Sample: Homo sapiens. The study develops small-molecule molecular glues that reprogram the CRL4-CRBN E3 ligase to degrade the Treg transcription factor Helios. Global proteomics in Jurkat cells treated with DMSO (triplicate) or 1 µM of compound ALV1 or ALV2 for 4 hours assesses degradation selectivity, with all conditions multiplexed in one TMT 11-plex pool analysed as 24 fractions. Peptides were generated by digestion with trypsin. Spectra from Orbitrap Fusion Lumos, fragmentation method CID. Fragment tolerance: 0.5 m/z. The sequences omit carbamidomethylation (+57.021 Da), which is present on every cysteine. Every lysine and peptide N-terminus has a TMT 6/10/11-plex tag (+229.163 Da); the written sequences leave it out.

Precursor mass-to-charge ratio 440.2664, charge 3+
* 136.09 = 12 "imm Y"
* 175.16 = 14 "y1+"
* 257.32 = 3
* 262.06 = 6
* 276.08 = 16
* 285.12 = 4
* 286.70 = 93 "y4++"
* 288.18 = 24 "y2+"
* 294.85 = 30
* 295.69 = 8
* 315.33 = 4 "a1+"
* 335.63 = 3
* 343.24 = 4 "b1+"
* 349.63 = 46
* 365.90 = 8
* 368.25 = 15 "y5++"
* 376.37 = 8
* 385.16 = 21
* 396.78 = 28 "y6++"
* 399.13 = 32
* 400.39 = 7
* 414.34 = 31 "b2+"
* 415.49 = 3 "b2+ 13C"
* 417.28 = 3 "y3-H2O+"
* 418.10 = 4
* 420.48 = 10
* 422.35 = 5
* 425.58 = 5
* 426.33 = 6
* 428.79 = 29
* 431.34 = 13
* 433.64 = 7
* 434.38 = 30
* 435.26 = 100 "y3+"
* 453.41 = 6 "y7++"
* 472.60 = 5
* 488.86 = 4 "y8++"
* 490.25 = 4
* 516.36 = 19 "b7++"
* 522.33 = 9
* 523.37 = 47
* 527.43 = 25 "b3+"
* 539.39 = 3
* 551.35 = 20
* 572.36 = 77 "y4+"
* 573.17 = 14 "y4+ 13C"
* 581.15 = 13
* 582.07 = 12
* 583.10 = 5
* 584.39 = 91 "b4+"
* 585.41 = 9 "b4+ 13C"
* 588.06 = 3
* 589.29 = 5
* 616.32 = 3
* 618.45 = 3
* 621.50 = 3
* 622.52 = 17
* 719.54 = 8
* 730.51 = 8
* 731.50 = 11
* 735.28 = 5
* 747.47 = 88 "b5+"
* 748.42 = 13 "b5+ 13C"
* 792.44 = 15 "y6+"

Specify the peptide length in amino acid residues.
It has 9 residues.

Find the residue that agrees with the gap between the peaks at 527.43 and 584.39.
They sit 56.96 apart, and that matches glycine (G) (residue mass 57.02).

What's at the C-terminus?
Arginine, written R.

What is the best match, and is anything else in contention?
LALGYHFLR
Posterior probability: 99%

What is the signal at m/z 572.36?
That peak, m/z 572.36, is y4+: the last 4 residues (HFLR), charge 1+.

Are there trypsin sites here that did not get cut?
None were missed.

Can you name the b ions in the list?
b1, b2, b3, b4, b5 and b7.